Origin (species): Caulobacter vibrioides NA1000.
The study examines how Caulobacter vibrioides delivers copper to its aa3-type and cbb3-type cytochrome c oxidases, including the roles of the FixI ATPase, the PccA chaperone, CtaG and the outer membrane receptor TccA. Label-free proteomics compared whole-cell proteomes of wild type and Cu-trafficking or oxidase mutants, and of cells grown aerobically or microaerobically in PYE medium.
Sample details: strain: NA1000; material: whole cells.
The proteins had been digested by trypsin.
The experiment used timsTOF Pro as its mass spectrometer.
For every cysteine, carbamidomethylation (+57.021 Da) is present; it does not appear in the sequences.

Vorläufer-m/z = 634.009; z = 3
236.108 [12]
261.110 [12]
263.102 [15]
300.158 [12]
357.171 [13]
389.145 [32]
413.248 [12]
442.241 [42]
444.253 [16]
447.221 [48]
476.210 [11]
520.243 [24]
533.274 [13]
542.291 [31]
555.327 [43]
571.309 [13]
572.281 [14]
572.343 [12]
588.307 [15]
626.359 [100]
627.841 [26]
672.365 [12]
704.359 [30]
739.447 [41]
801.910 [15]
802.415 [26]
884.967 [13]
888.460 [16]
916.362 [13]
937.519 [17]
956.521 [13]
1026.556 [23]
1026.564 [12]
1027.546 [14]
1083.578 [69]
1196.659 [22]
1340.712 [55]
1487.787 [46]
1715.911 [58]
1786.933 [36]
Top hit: IAIDFSGLGADTLALSAHK (near certain, 99%)
Modifications: none; Elemental formula: C85H138N22O27; From protein: Cysteine desulfurase (CCNA_01941, A0A0H3CAQ6)
Assigned peaks: DF internal (263.102) | AID internal (300.158) | y4 (442.241) | AIDF internal (447.221) | y11²⁺ (542.291) | y5 (555.327) | y6 (626.359) | b7 (704.359) | y7 (739.447) | y16²⁺ (801.910) | y16²⁺+i (802.415) | y18-H2O²⁺ (884.967) | y9-H2O (937.519) | y10 (1026.556) | y11 (1083.578) | y12 (1196.659) | y14 (1340.712) | y15 (1487.787) | y17 (1715.911) | y18 (1786.933)